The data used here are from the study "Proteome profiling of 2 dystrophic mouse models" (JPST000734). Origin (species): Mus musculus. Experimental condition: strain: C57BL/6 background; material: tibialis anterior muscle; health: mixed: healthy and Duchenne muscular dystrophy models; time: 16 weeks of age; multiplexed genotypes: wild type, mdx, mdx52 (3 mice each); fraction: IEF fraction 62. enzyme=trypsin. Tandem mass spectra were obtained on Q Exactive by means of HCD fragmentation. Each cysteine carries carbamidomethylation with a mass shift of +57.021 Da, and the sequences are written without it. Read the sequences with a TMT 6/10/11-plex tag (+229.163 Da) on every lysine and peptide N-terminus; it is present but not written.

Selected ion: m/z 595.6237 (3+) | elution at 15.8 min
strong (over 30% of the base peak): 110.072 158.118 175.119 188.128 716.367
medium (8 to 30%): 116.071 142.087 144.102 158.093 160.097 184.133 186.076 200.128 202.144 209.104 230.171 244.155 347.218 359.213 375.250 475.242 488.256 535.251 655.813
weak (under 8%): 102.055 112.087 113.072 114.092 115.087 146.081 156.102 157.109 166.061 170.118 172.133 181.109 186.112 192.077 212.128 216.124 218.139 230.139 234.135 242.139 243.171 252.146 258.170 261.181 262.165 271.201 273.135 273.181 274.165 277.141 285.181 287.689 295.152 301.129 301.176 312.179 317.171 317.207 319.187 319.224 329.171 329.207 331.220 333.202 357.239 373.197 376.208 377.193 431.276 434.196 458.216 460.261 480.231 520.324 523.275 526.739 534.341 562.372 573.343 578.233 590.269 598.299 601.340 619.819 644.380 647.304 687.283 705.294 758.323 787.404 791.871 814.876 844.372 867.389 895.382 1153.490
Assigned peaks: immonium E (102.06) | immonium H (110.07) | immonium R-NH3 (112.09) | y1-H2O (157.11) | y1-NH3 (158.09) | y1 (175.12) | tag ion (230.17) | y2-NH3 (295.15) | y2 (312.18) | a1 (331.22) | b1 (359.21) | y3-NH3 (458.22) | a2 (460.26) | y3 (475.24) | int(DAHR) (480.23) | b2 (488.26) | y8-NH3++ (526.74) | y8++ (535.25) | a3 (573.34) | y4 (590.27) | b8++ (598.30) | b3 (601.34) | b9-NH3++ (647.30) | b9++ (655.81) | y5-H2O (687.28) | y5 (705.29) | b4 (716.37) | b5 (787.40) | y6-NH3 (844.37)
Candidates:
1. EEIDAHRDDYHR (99%)
PTMs: only the fixed ones
Molecular formula: C72[13C]4H114N23[15N]O26
Calculated mass: 1783.8441 Da
Precursor error: +2.9 ppm
Cleavages seen: 10 of 11
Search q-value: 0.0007
From protein: Spectrin beta chain, erythrocytic (Sptb, P15508)
Location: 1100-1111
Species: Mus musculus
Neutral mass: 1783.849 Da
Order not fixed by the main ion series: H6-R7